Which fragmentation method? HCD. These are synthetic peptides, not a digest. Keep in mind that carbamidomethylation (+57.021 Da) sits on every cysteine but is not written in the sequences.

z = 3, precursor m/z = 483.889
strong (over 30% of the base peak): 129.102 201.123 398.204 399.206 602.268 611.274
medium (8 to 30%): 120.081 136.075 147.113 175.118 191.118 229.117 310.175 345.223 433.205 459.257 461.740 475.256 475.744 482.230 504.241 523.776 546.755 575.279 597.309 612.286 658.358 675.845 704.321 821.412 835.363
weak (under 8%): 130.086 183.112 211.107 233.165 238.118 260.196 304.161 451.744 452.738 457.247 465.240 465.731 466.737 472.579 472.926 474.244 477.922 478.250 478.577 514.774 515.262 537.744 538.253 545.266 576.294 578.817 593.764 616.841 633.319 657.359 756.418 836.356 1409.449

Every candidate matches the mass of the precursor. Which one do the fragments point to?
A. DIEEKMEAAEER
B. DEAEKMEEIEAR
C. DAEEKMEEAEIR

Select A (DIEEKMEAAEER).

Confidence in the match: very high, 99%
Peak labels: y(1) = 175.118 | y(2) = 304.161 | y(3) = 433.205 | y(4) = 504.241 | y(5) = 575.279 | y(6) = 704.321 | y(7) = 835.363 | y(8)++ = 482.230 | y(9)++ = 546.755 | y(10)++ = 611.274 | b(2) = 229.117 | y(9)-H2O++ = 537.744 | y(10)-H2O++ = 602.268 | b(2)-H2O = 211.107 | a(2) = 201.123